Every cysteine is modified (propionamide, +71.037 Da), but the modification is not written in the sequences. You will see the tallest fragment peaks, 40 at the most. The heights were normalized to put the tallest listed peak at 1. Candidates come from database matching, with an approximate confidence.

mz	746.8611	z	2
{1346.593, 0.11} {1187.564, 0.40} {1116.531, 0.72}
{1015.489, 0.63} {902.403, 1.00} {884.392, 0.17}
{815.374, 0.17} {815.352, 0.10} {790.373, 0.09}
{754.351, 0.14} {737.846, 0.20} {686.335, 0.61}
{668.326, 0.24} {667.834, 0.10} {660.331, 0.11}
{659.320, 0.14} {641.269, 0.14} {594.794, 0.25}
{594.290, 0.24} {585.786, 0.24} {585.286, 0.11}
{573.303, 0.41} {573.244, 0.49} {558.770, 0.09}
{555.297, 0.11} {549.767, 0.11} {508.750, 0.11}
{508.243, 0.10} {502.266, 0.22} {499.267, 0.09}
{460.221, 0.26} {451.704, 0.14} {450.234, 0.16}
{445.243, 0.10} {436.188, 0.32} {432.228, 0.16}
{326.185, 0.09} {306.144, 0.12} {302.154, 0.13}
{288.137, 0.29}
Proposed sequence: GTFATLSELHCDK
Conf.: 99%
Mods: only the fixed ones
Elemental formula: C64H101N17O22S
Intensity explained: 83%
Cleavages seen: 10 of 12
Protein: Hemoglobin subunit beta (HBB, P68871)
Location: 84-96
Taxon: Homo sapiens
Precursor neutral mass: 1491.708 Da
Ion assignments:
- 436.188: y3
- 573.244: y4
- 686.335: y5
- 815.374: y6
- 902.403: y7
- 451.704: y7++
- 1015.489: y8
- 508.243: y8++
- 1116.531: y9
- 558.770: y9++
- 1187.564: y10
- 594.290: y10++
- 667.834: y11++
- 306.144: b3
- 1346.593: b12
- 668.326: y5-H2O
- 884.392: y7-H2O
- 549.767: y9-H2O++
- 585.286: y10-H2O++
- 585.786: y10-NH3++
- 659.320: y11-NH3++
- 288.137: b3-H2O
- 460.221: b5-H2O
- 573.303: b6-H2O
- 660.331: b7-H2O
- 737.846: precursor-H2O++
- 594.794: y10++ 13C

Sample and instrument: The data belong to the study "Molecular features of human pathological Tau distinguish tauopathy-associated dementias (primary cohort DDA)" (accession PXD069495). Organism of origin: Homo sapiens. Experimental condition: material: cerebral cortex; clinical group: Alzheimer disease; extract: sarkosyl-insoluble fraction. Proteins were digested with trypsin. Data acquired on timsTOF Pro.